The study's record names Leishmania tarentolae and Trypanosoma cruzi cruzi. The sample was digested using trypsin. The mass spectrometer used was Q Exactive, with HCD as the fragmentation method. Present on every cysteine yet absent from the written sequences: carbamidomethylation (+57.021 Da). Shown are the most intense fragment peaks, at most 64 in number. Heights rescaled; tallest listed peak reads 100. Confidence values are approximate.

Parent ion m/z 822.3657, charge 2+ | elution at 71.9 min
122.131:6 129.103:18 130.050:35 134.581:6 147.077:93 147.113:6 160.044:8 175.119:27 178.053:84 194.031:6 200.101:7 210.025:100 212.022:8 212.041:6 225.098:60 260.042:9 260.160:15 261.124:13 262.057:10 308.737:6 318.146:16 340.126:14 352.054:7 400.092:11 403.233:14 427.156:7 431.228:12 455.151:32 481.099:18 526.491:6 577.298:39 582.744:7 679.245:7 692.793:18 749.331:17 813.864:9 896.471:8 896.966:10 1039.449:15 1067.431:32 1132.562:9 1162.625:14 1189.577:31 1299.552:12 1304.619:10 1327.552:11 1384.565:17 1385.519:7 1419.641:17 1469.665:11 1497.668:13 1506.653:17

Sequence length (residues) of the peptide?
Residues: 15.

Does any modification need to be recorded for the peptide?
None.

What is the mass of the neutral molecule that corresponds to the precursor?
1642.717 Da; that is (m/z − 1.00728) times 2.

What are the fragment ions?
147.077 = y1 | 225.098 = b2 | 577.298 = y5 | 130.050 = y1-NH3 | 455.151 = b4 | 1067.431 = b10 | 1189.577 = y11 | 692.793 = b13^2+ | 1506.653 = y14 | 1384.565 = b13 | 1419.641 = y13 | 749.331 = b14^2+ | 318.146 = internal PYG | 260.160 = y2 | 340.126 = b3 | 1497.668 = b14 | 261.124 = internal PY | 431.228 = internal PYGL | 1299.552 = a12 | 1469.665 = a14 | 1327.552 = b12 | 1304.619 = y12 | 1132.562 = y10 | 813.864 = parent-NH3^2+ | 427.156 = a4 | 582.744 = b11^2+

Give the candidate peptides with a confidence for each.
HSDDGPRGNMPYGLQ
Conf.: 99%
Could also be: none

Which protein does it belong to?
Rhodanese domain-containing protein (LtaPh_3035700, A0A640KTV9, Leishmania tarentolae), residues 233 to 247.